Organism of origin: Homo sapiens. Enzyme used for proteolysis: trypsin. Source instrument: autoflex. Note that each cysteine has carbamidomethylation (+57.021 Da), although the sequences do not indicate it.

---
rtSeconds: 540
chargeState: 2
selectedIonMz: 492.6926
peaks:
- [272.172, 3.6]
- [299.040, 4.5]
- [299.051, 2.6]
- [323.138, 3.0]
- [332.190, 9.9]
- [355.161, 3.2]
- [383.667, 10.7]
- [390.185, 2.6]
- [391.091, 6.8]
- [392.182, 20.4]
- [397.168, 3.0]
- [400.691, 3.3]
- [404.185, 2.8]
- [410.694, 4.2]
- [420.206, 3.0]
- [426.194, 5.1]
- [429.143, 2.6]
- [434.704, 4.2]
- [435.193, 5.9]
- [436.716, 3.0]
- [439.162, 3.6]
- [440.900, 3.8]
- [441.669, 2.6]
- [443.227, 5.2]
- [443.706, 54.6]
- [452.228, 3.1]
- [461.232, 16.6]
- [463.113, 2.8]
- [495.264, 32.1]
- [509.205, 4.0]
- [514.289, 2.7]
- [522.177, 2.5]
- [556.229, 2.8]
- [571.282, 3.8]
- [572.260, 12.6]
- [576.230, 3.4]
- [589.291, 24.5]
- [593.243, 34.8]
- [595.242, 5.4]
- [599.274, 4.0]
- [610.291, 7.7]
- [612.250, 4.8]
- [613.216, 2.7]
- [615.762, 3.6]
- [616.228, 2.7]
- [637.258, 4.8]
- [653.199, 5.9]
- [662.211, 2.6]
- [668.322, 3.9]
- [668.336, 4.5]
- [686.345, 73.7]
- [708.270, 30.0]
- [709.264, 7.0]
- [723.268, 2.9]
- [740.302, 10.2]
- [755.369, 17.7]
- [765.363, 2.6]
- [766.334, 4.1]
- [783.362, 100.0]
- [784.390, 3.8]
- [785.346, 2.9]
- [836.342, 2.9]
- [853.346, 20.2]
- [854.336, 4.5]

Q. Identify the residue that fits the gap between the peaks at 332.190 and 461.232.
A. Between the peaks lies a gap of 129.042, matching glutamate (E), for which the residue mass is 129.043.

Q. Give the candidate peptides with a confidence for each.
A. MS(ph)PQEGQK
Reliability: high, 99%

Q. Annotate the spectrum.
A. y3+ (332.19), y4+ (461.23), y5+ (589.29), y6+ (686.35), y7+ (853.35), b2+ (299.05), b5+ (653.20), y4-H2O+ (443.23), y5-H2O+ (571.28), y5-NH3+ (572.26), y6-H2O+ (668.34), y7-H3PO4+ (755.37), b6-H3PO4+ (612.25), b7-H3PO4+ (740.30), precursor-H3PO4++ (443.71), int PQE (355.16)

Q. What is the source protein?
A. E3 ubiquitin-protein ligase TRIM22 (TRIM22, Q8IYM9), residues 86 to 93.

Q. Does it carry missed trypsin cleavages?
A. Missed sites: 0.

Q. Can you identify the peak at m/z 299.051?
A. m/z 299.051 = b2+; the first 2 residues (MS), charge 1+.